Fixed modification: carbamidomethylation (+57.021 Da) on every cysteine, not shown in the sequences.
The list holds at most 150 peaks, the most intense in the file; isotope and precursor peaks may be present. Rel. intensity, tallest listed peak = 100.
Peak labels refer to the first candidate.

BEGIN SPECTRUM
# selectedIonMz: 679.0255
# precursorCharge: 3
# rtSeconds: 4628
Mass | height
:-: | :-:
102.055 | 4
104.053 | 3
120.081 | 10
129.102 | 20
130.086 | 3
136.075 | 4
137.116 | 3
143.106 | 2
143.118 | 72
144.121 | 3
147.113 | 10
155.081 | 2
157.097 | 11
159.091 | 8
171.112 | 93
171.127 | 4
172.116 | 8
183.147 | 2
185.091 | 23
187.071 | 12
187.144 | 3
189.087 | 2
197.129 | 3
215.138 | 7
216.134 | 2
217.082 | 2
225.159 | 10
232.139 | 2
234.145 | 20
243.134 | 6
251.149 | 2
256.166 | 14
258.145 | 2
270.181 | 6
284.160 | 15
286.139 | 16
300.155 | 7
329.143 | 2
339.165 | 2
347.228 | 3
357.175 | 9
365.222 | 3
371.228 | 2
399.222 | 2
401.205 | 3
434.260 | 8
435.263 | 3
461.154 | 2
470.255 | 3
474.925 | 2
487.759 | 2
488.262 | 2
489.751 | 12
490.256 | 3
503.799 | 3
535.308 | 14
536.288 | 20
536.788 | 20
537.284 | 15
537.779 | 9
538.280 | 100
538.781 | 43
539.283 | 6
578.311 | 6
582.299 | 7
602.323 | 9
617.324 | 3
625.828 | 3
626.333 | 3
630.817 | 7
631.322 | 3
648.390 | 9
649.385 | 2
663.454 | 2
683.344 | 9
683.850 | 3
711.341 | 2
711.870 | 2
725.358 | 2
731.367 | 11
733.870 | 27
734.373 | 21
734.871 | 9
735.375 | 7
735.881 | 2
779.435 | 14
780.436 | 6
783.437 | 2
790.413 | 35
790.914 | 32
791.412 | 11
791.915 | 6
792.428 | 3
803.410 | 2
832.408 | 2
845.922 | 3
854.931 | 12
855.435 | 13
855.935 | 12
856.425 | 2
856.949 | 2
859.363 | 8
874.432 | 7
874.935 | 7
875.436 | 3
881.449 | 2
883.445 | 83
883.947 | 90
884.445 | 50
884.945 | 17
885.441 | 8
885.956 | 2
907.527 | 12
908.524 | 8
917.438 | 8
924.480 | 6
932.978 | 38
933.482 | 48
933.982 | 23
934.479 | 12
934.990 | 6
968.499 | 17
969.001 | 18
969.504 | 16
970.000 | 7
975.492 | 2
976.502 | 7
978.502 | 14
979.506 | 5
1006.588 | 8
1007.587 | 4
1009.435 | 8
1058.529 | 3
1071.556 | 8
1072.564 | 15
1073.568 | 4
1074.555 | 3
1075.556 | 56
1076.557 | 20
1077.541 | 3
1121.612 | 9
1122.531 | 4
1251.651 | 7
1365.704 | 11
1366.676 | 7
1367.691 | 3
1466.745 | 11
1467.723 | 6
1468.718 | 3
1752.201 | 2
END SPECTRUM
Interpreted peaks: 102.06 imm E, 104.05 imm M, 129.10 y1-H2O+, 130.09 y1-NH3+, 143.12 a2+, 144.12 a2+ M+1, 147.11 y1+, 157.10 int(VG), 171.11 b2+, 172.12 b2+ M+1, 187.07 int(GE), 187.14 int(LT-CO), 189.09 int(TS), 197.13 int(LT-H2O), 215.14 int(LT), 216.13 y2-H2O+, 217.08 int(TD), 234.15 y2+, 243.13 int(EL), 270.18 b3+, 286.14 int(VGE), 300.16 int(GEL), 347.23 y3+, 357.18 int(AVGE), 399.22 int(VGEL), 434.26 y4+, 435.26 y4+ M+1, 503.80 y9++, 535.31 y5+, 617.32 y11-NH3++, 625.83 y11++, 626.33 y11++ M+1, 648.39 y6+, 683.34 y12++, 683.85 y12++ M+1, 725.36 y13-NH3++, 733.87 y13++, 734.37 y13++ M+1, 734.87 y13++ M+2, 735.38 y13++ M+3, 779.44 y7+, 780.44 y7+ M+1, 790.41 y14++, 790.91 y14++ M+1, 791.41 y14++ M+2, 791.92 y14++ M+3, 845.92 y15-H2O++, 854.93 y15++, 855.44 y15++ M+1, 855.94 y15++ M+2, 874.43 y16-H2O++, 874.94 y16-H2O++ M+1, 875.44 y16-H2O++ M+2, 883.45 y16++, 883.95 y16++ M+1, 884.45 y16++ M+2, 884.95 y16++ M+3, 907.53 y8+, 908.52 y8+ M+1, 932.98 y17++, 933.48 y17++ M+1, 933.98 y17++ M+2, 934.48 y17++ M+3, 968.50 y18++, 969.00 y18++ M+1, 969.50 y18++ M+2, 970.00 y18++ M+3, 1006.59 y9+, 1007.59 y9+ M+1, 1121.61 y10+, 1365.70 y12+, 1466.75 y13+
Peptide matches:
#1 VAVGELTDEDVKMITSLSK	99%
PTMs: none; Elemental formula: C87H151N21O32S; Mass error: -0.4 ppm; Matched intensity: 63%; Protein: DNA replication licensing factor MCM2 (MCM2, P49736); Protein positions: 451-469; Protein's organism: Homo sapiens; Observed mass: 2034.055 Da; Order not fixed by the main ion series: none

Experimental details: Source species: Homo sapiens. Sample details: extract: whole proteome; method: triplex SILAC (light/medium/heavy), basic reversed-phase fractionation, Q Exactive; silac mix: light lenalidomide 1 uM, medium lenalidomide 10 uM, heavy DMSO; fraction: 07. Proteins were digested with trypsin. Fragmentation used: HCD.